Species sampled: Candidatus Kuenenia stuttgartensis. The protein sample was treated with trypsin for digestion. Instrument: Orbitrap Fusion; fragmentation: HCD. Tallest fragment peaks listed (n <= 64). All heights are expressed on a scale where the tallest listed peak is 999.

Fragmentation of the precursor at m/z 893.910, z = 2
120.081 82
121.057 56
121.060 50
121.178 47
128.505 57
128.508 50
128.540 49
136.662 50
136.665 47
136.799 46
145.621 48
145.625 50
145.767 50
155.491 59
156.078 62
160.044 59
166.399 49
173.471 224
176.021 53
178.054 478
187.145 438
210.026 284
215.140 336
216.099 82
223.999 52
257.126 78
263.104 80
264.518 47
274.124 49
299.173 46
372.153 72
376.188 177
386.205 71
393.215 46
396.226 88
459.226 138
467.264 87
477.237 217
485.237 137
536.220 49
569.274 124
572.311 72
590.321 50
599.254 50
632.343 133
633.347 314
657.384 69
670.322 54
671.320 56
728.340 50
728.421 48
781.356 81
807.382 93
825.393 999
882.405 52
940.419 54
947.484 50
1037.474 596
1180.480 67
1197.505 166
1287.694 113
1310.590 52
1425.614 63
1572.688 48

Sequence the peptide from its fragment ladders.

In neutral form, the 2+ precursor at m/z 893.910 has a mass of 1785.805 Da.

y series, C-terminal end first, starting from the mass of water plus a proton (19.018):
y1 156.078: +137.060 = H
y2 257.126: +101.048 = T
y3 372.153: +115.027 = D
y4 485.237: +113.084 = L/I
y5 671.320: +186.083 = W
y6 728.340: +57.020 = G
y7 825.393: +97.053 = P
y8 940.419: +115.026 = D
y9 1037.474: +97.055 = P
y10 1197.505: +160.031 = C(+57.02)
y11 1310.590: +113.085 = L/I
y12 1425.614: +115.024 = D
y13 1572.688: +147.074 = F
Taking the last y ion from MH+ leaves 214.12 = a gap, perhaps L/I + T

b series from the N-terminal end, starting value H+ (1.007):
b2 215.140: +214.133 = a gap, perhaps L/I + T
b4 477.237: +262.097 = a gap, perhaps D + F, or M + M
b5 590.321: +113.084 = L/I

So far the sequence reads {214.133}FDLC(+57.02)PDPGWLDTH, with masses in place of the unread parts. L stands for leucine or isoleucine, which have the same mass.

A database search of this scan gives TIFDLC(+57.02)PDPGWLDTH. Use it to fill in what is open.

The gap of 214.133 is TI, calculated 214.132.
The whole peptide comes to 1785.803 Da, against 1785.805 measured.

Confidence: 0.99
Fragment assignments: {"120.081": "immonium F", "156.078": "y1", "187.145": "a2", "215.140": "b2", "257.126": "y2", "263.104": "FD internal", "274.124": "LC(+57.02) internal", "372.153": "y3", "376.188": "IFD internal", "459.226": "b4-H2O", "477.237": "b4", "485.237": "y4", "536.220": "FDLC(+57.02) internal", "569.274": "PGWLD internal", "572.311": "b5-H2O", "590.321": "b5", "599.254": "y10^2", "670.322": "PGWLDT internal", "671.320": "y5", "728.340": "y6", "807.382": "y7-H2O", "825.393": "y7", "940.419": "y8", "1037.474": "y9", "1197.505": "y10", "1310.590": "y11", "1425.614": "y12", "1572.688": "y13"}